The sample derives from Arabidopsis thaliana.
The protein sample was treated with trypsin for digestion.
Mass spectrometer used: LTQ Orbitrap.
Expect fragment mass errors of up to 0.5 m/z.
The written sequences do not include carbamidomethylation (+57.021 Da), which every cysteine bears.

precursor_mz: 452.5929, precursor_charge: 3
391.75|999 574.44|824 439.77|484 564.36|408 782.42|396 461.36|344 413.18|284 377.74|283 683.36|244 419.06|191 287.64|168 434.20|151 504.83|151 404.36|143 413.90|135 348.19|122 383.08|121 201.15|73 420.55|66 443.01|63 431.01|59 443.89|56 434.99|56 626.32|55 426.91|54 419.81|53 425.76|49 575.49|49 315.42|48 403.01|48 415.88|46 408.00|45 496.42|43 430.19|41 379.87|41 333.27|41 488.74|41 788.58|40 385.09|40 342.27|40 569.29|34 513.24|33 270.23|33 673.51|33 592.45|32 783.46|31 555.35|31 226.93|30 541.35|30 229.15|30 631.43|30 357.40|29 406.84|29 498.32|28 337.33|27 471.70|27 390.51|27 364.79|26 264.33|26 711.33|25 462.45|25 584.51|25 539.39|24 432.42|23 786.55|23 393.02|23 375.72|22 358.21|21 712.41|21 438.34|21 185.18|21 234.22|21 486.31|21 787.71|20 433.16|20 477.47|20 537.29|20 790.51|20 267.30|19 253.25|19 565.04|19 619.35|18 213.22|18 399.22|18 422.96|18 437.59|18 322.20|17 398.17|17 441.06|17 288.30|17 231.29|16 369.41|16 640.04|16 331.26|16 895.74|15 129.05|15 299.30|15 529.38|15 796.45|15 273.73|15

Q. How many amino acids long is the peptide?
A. The peptide has 12 residues.

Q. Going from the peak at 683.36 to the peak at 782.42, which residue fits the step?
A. Subtraction gives 99.06, which matches the residue mass of valine (V) (99.07).

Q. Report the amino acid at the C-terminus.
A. K, lysine.

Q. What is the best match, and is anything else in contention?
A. DLRPSNVLLNSK
Confidence in the match: 99%

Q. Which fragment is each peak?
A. 201.15 = a2; 229.15 = b2; 234.22 = y2; 287.64 = y5++; 337.33 = y6++; 348.19 = y3; 383.08 = b7-H2O++ or b7-NH3++; 391.75 = b7++; 461.36 = y4; 462.45 = y4 iso1; 486.31 = y9++; 504.83 = b9++; 564.36 = y10++; 569.29 = b5; 574.44 = y5; 575.49 = y5 iso1; 673.51 = y6; 683.36 = b6; 782.42 = b7; 783.46 = b7 iso1